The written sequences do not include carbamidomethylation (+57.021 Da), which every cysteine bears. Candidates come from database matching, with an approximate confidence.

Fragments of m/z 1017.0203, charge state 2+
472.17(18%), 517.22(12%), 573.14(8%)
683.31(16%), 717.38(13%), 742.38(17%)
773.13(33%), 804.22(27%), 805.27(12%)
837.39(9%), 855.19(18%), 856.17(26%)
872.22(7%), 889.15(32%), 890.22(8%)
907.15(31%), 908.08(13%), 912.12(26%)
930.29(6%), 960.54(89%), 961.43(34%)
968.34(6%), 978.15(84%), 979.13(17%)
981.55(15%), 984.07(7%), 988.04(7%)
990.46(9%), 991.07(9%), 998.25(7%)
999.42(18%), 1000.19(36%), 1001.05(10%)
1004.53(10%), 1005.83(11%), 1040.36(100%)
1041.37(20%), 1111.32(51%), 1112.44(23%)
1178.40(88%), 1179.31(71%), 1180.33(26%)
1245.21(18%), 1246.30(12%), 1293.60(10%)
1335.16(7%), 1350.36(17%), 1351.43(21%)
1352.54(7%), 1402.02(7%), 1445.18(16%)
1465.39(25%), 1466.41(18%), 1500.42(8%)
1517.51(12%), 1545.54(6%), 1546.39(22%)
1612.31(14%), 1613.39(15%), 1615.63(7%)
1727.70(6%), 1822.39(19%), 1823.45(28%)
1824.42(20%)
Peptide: LPPIFDGDPNYSTVTIQR
ID confidence: 99%
Chemical formula: C92H141N23O29
Calculated monoisotopic mass: 2032.0266 Da
Precursor mass error: -0.3 ppm
Share of listed intensity explained: 32%
Protein match: Rieske domain-containing protein (KP509_27G047600, A0A8T2RIS5)
Protein's organism: Ceratopteris richardii
Precursor neutral mass: 2032.026 Da
Residues the ladder does not order: P3-F5, P9-Y11, T13-V14, T15-R18
Peak annotations: y4 (517.22) | b6 (683.31) | y6 (717.38) | y7 (804.22) | y7 iso1 (805.27) | b8-H2O (837.39) | b8 (855.19) | y16^2 (912.12) | y17^2 (960.54) | y10 (1178.40) | y10 iso1 (1179.31) | y11 (1293.60) | y12 (1350.36) | y13 (1465.39) | y13 iso1 (1466.41)

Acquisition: Species: Ceratopteris richardii. The sample: run type: fraction series; material: frond extract; extract: native extract, size exclusion chromatography. Protease used: trypsin. Run on Orbitrap Fusion. MS2 resolution: low (0.5 m/z tolerance).